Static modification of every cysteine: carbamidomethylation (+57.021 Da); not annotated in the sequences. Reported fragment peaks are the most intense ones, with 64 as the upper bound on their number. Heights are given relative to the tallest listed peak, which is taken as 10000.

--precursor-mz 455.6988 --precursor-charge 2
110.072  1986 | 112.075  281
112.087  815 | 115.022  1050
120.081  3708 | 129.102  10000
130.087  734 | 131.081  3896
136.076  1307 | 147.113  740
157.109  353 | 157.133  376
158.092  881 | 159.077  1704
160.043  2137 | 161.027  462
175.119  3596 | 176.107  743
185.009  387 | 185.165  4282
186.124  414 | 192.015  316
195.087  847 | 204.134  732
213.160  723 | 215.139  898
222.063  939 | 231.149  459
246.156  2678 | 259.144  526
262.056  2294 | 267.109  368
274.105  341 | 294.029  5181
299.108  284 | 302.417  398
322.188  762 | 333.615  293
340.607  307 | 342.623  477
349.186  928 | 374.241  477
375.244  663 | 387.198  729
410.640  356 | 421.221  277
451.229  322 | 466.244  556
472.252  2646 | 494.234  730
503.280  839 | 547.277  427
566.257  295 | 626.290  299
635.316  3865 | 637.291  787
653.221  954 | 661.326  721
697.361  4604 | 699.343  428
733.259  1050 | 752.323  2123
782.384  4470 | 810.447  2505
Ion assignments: 112.09 -> imm R-NH3, 120.08 -> imm F, 131.08 -> a2, 157.11 -> y1-H2O, 158.09 -> y1-NH3, 159.08 -> b2, 175.12 -> y1, 274.11 -> b3, 322.19 -> y2, 451.23 -> y3, 566.26 -> y4, 637.29 -> y5, 752.32 -> y6
Best candidate: SADADEFR (99%)
Mods: none
Monoisotopic mass: 909.3828 Da
Precursor mass error: +0.2 ppm
Share of listed intensity explained: 22%
Backbone bonds with an ion: 6 of 7
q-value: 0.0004

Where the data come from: The protein sample was treated with trypsin for digestion. Mass spectrometer used: Orbitrap Fusion. Peaks come from MaxQuant's processed lists, in which most multiply charged fragments are given as 1+.